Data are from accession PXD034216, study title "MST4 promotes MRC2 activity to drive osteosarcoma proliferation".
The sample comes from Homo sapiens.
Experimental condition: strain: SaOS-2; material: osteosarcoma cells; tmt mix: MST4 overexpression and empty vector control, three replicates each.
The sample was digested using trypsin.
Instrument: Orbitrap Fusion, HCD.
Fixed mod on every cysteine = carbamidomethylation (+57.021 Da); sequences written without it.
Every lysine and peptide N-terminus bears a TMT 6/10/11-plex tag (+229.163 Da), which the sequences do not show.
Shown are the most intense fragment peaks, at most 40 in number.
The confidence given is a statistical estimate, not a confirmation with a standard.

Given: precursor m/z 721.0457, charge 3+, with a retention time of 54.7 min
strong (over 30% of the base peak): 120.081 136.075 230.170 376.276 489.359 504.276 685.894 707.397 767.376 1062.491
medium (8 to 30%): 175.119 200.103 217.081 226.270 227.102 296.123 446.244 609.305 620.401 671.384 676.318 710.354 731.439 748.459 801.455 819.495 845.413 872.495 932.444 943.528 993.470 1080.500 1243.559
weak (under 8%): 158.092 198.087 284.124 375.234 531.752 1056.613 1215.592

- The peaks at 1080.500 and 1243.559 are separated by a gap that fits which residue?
  The two peaks differ by 163.059; this matches tyrosine (Y), residue mass 163.063.

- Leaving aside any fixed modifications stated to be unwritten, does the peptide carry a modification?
  None to report.

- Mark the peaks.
  * 136.08 = imm. Y
* 200.10 = internal AQ
* 217.08 = internal ES
* 227.10 = internal PE
* 230.17 = intact tag
* 284.12 = internal GPE
* 376.28 = y(1)
* 446.24 = b(2)
* 489.36 = y(2)
* 609.31 = b(3)
* 620.40 = y(3)
* 710.35 = b(4)
* 748.46 = y(4)
* 767.38 = b(5)
* 819.50 = y(5)
* 993.47 = b(7)
* 1062.49 = b(8)-H2O
* 1080.50 = b(8)
* 1243.56 = b(9)

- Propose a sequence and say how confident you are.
  TDYTGPESYVAQMIK, confident, 99%

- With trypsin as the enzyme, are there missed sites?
  None present.

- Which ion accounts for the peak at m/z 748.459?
  m/z 748.459 represents y(4), namely the last 4 residues (QMIK), charge 1+.

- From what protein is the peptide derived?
  Inositol 1,4,5-trisphosphate-gated calcium channel ITPR3 (ITPR3, Q14573), residues 2581 to 2595.

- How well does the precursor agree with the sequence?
  The mass error is -1.2 ppm, as the calculated m/z is 721.0466.